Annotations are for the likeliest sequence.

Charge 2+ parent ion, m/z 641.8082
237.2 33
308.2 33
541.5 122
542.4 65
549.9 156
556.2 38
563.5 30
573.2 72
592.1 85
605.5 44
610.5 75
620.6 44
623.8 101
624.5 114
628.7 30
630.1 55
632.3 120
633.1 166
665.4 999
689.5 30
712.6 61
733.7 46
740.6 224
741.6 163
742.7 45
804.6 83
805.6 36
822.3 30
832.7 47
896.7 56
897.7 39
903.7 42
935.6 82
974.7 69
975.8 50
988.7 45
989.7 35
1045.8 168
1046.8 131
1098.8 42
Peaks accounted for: [(689.5, "y6"), (804.6, "y7 +D"), (935.6, "y8 +M"), (549.9, "y9++ +Y"), (633.1, "precursor-H2O++"), (805.6, "y7 isotope")]
Assignment: IAYMDTQDVAR (probable)
Modifications: none; Calculated mass: 1281.6023 Da; Share of listed intensity explained: 14%; Cleavages seen: 4 of 10; Observed mass: 1281.602 Da; Residues the ladder does not order: I1-A2, T6-R11

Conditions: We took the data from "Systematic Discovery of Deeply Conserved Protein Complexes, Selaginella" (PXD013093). Sample species: Selaginella moellendorffii. Recorded for this sample: run type: fraction series; material: green tissue; extract: native protein extract, size exclusion chromatography; fraction: SEC fraction 26. Peptides were produced with trypsin as the protease. Spectra were acquired on Orbitrap Fusion Lumos. The fragment scans are low resolution (about ±0.5 m/z).